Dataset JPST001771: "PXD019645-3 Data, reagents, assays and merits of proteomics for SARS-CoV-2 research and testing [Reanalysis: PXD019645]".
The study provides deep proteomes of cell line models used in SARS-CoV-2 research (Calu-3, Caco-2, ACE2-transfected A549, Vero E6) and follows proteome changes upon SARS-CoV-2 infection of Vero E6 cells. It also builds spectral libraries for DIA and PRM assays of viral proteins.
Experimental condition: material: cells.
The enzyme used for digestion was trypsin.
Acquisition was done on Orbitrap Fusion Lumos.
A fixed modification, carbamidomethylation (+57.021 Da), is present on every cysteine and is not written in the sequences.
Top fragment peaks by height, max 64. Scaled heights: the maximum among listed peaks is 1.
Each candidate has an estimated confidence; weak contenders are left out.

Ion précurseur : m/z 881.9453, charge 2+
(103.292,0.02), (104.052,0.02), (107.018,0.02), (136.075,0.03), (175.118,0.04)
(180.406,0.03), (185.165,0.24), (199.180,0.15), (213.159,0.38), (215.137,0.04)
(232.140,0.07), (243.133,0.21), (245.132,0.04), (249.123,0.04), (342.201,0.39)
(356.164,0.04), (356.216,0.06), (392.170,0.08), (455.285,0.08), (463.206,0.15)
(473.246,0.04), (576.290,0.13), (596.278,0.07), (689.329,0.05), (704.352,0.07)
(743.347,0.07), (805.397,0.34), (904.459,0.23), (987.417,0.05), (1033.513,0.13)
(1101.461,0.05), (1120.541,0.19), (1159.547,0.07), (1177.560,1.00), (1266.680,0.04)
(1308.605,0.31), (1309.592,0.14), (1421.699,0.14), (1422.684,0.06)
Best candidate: VLELMGSEVTQIACGR, probability 99%
Modified residues: only the fixed ones
Chemical formula: C73H127N21O25S2
Theoretical neutral mass: 1761.8753 Da
Cleavages seen: 14 of 15
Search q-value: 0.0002
Ions assigned:
(103.292,0.02) ?, (104.052,0.02) immonium M, (107.018,0.02) ?, (136.075,0.03) ?, (175.118,0.04) y1
(180.406,0.03) ?, (185.165,0.24) a2, (199.180,0.15) ?, (213.159,0.38) b2, (215.137,0.04) internal-LE-CO
(232.140,0.07) y2, (243.133,0.21) internal-LE, (245.132,0.04) internal-LM, (249.123,0.04) ?, (342.201,0.39) b3
(356.164,0.04) ?, (356.216,0.06) internal-LEL, (392.170,0.08) y3, (455.285,0.08) b4, (463.206,0.15) y4
(473.246,0.04) ?, (576.290,0.13) y5, (596.278,0.07) ?, (689.329,0.05) ?, (704.352,0.07) y6
(743.347,0.07) ?, (805.397,0.34) y7, (904.459,0.23) y8, (987.417,0.05) ?, (1033.513,0.13) y9
(1101.461,0.05) ?, (1120.541,0.19) y10, (1159.547,0.07) y11-H2O, (1177.560,1.00) y11, (1266.680,0.04) ?
(1308.605,0.31) y12, (1309.592,0.14) ?, (1421.699,0.14) y13, (1422.684,0.06) ?